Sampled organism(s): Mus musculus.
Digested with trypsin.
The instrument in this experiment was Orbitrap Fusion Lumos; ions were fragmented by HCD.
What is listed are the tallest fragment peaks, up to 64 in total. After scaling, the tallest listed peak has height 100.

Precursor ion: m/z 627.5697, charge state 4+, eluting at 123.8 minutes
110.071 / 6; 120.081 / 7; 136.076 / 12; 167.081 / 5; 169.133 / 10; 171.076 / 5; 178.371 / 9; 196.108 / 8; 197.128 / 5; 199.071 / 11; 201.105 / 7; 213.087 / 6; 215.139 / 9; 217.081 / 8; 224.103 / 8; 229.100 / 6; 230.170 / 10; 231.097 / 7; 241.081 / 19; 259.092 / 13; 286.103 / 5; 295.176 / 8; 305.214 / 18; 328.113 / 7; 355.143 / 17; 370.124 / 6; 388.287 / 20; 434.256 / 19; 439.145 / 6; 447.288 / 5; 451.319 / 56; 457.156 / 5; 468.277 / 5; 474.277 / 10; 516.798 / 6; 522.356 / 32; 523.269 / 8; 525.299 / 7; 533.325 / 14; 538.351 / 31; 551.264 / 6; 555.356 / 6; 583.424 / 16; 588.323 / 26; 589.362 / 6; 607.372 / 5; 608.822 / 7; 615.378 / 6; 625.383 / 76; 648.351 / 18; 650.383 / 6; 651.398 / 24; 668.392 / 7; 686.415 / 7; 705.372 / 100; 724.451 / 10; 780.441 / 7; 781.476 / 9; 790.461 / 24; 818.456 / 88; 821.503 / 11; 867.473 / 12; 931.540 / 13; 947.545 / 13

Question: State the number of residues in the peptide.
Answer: Number of residues: 18.

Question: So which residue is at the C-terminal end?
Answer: Lysine, symbol K.

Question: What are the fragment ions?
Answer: y1 +K(tmtpro) (451.32) | y2 +S (538.35) | y3 +S (625.38) | y4 +V (724.45) | y5 +P (821.50) | y7 2+ +GS(ph) (523.27) | b1 +(tmtpro)-E (434.26) | b2 +V (533.33) | b3 +D (648.35) | b4 +G (705.37) | b5 +L (818.46) | b6 +L (931.54) | y3-H2O (607.37) | y7-H3PO4 (947.55) | y7-H3PO4 2+ (474.28) | y9-H3PO4 2+ (588.32) | a5 (790.46) | internal PV-CO (169.13) | internal PV (197.13) | internal PM-CO (201.11) | internal DP (213.09) | internal LT (215.14) | internal PM (229.10) | cleaved tag (305.21)

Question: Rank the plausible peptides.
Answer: (tmtpro)-EVDGLLTSDPMGS(ph)PVSSK(tmtpro)
Conf.: confident, 99%

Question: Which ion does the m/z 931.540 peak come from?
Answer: The peak at m/z 931.540 is assigned to b6, which represents the first 6 residues (EVDGLL), charge 1+.

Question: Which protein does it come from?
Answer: Ataxin-2-like protein (Atxn2l, Q7TQH0), residues 585 to 602.